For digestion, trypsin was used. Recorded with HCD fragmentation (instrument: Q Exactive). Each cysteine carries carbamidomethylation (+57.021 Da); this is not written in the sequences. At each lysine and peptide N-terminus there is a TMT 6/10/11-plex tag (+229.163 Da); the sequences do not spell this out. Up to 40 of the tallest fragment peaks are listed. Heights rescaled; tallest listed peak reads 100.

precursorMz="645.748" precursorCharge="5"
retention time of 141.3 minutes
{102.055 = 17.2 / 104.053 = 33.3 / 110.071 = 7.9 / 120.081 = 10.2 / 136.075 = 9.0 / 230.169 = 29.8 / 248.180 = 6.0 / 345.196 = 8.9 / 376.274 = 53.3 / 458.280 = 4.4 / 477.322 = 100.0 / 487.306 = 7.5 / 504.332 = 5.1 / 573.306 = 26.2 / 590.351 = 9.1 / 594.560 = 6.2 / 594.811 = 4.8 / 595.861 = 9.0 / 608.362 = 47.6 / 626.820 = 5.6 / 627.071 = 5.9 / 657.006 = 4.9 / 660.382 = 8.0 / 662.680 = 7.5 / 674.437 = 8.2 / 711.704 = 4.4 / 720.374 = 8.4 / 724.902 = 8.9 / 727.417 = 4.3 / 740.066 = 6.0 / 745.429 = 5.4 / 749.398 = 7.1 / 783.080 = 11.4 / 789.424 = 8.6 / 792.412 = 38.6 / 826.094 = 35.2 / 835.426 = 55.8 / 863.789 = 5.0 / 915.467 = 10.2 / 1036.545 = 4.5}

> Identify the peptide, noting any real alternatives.
DIDFLKEEEHDRFLEEIMTK
Estimated confidence: 99%

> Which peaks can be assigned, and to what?
102.055 -> imm. E, 104.053 -> imm. M, 110.071 -> imm. H, 120.081 -> imm. F, 230.169 -> intact tag, 345.196 -> b1, 376.274 -> y1, 458.280 -> b2, 477.322 -> y2, 487.306 -> int(KE), 573.306 -> b3, 590.351 -> y3-H2O, 595.861 -> b6²⁺, 608.362 -> y3, 660.382 -> b7²⁺, 662.680 -> b12³⁺, 711.704 -> b13³⁺, 720.374 -> b4, 724.902 -> b8²⁺, 749.398 -> b14³⁺, 789.424 -> b9²⁺, 792.412 -> b15³⁺, 835.426 -> b16³⁺, 915.467 -> b11²⁺